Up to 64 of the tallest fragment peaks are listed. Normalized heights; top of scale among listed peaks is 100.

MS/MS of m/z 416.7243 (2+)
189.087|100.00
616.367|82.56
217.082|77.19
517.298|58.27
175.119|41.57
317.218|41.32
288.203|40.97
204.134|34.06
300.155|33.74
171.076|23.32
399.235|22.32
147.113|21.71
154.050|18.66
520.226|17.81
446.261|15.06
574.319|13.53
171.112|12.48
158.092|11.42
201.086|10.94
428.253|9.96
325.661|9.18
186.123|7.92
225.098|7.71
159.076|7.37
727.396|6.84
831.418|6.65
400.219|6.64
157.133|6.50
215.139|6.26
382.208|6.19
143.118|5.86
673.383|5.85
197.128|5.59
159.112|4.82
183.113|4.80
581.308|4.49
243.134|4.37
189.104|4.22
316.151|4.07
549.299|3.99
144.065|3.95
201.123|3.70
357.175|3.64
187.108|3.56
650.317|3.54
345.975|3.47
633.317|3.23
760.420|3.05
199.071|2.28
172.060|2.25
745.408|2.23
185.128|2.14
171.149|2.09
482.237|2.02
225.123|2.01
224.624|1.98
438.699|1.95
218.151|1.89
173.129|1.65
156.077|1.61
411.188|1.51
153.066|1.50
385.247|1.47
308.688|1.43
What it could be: {"SEVAEIGK": "high, 99%"}
Formula: C35H61N9O14
Theoretical neutral mass: 831.4338 Da
Cleavages seen: 7 of 7
Source protein: Probable pre-mRNA-splicing factor ATP-dependent RNA helicase mog-5 (mog-5, Q09530)
Protein positions: 228-235
Measured neutral mass: 831.434 Da
Peak labels: 147.113: y1+; 204.134: y2+; 317.218: y3+; 446.261: y4+; 517.298: y5+; 616.367: y6+; 308.688: y6++; 745.408: y7+; 217.082: b2+; 316.151: b3+; 186.123: y2-H2O+; 187.108: y2-NH3+; 428.253: y4-H2O+; 727.396: y7-H2O+; 199.071: b2-H2O+; 189.087: a2+; 143.118: internal VA-CO; 171.112: internal VA; 201.086: internal AE; 215.139: internal EI-CO; 225.123: internal EI-H2O; 243.134: internal EI; 300.155: internal EVA

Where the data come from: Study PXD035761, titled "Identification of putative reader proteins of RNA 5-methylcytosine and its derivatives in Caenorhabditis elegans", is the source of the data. Origin (species): Caenorhabditis elegans. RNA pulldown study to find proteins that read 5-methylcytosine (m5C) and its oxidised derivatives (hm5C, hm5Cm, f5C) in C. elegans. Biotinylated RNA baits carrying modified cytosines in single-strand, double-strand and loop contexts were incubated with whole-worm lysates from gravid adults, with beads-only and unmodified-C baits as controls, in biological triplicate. Sample conditions: material: whole worm lysate, RNA bait pulldown; time: gravid adult; medium: NGM plates with E. coli HB101. Protein digestion was performed with trypsin. Analysis was carried out on Q Exactive. These are deconvoluted peaks, so an ion of higher charge, the precursor included, can appear at its 1+ m/z.